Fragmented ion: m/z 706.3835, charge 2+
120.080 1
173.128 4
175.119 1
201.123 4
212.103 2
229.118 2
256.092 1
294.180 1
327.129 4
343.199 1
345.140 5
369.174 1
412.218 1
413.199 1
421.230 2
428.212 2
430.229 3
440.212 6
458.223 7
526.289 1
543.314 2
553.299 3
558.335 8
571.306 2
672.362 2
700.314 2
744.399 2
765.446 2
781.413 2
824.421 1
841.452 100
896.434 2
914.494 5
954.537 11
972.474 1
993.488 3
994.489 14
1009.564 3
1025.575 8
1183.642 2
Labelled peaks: 175.119 [y1], 201.123 [a2], 229.118 [b2], 343.199 [internal GTAI], 345.140 [internal DGTA], 369.174 [b4-H2O], 421.230 [y9²⁺], 430.229 [a5], 440.212 [b5-H2O], 458.223 [b5], 543.314 [a6], 553.299 [b6-H2O], 558.335 [y6], 571.306 [b6], 744.399 [y8], 824.421 [y9-NH3], 841.452 [y9], 954.537 [y10], 1025.575 [y11], 1183.642 [y13]
Top candidate: LDGTAIPADLGGVGR
How sure: very high
PTMs: none | Molecular formula: C60H102N18O21 | Calculated mass: 1410.7467 Da | Intensity explained: 76% | Backbone bonds with an ion: 7 of 14 | Precursor neutral mass: 1410.752 Da | Specificity: one end was not made by the enzyme

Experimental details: The sample material stems from Schaalia odontolytica. The study asks how association with the ultrasmall epibiont Saccharibacteria (TM7) changes its host bacterium Schaalia odontolytica XH001 and its ability to induce periodontal inflammation. Cell wall proteomes of XH001 cultures with and without the TM7 epibiont (5 biological replicates each) were compared by nanoLC-MS/MS. Digest: trypsin. The mass spectrometer was Orbitrap Fusion.